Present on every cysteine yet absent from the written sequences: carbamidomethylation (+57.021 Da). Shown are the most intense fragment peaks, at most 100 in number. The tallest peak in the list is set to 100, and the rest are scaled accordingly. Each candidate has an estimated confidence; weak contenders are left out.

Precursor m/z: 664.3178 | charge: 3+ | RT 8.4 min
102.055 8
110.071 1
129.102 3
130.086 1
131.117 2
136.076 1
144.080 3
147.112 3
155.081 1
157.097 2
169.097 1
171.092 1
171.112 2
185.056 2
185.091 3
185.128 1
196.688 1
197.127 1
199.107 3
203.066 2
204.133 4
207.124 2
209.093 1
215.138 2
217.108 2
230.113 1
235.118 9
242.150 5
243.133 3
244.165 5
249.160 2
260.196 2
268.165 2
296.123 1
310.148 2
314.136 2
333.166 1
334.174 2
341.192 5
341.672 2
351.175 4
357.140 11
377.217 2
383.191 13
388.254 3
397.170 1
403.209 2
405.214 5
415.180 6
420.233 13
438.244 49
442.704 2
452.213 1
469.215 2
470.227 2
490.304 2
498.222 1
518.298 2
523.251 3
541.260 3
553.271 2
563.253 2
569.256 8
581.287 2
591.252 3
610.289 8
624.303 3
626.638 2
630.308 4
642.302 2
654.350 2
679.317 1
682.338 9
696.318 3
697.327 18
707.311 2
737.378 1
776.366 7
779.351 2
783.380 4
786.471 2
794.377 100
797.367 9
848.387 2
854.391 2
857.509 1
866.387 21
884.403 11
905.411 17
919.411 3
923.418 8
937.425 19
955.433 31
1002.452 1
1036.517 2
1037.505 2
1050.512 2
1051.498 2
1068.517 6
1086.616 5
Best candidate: TPTDPGLDSALEPSGDPHGK
Match confidence: almost certain
Elemental formula: C84H131N23O33
Error: +1.8 ppm
Matched intensity: 80%
Bond coverage: 16 of 19
Observed mass: 1989.932 Da
Annotated peaks: 794.38: y8, 438.24: y4, 955.43: b10, 866.39: b9-H2O, 937.43: b10-H2O, 697.33: y7, 905.41: y9-H2O, 420.23: y4-H2O, 383.19: int DPGL, 357.14: int PSGD, 884.40: b9, 797.37: b8, 235.12: int PH, 682.34: b7, 923.42: y9, 569.26: b6, 610.29: y6, 102.06: imm(E), 776.37: y8-H2O, 415.18: b4, 1068.52: b11, 341.19: y3, 204.13: y2, 243.13: int LE, 129.10: y1-H2O, 591.25: int PSGDPH, 185.09: int PS, 541.26: a6, 199.11: b2, 147.11: y1, 314.14: int PTD, 1050.51: b11-H2O, 171.11: a2, 215.14: int LE-CO, 268.17: int PGL, 185.06: int DS-H2O, 470.23: int PGLDS, 553.27: y5, 157.10: int PS-CO, 207.12: int PH-CO, 779.35: b8-H2O, 203.07: int DS, 581.29: int PTDPGL, 110.07: imm(H), 397.17: b4-H2O, 296.12: int PTD-H2O, 679.32: y7-H2O, 155.08: int PG, 185.13: int AL, 130.09: y1-NH3

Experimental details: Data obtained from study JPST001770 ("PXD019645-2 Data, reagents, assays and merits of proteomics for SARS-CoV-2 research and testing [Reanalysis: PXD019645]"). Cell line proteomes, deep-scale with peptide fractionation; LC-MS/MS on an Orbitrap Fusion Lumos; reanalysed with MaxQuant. Proteins were digested with trypsin. Recorded on Orbitrap Fusion Lumos.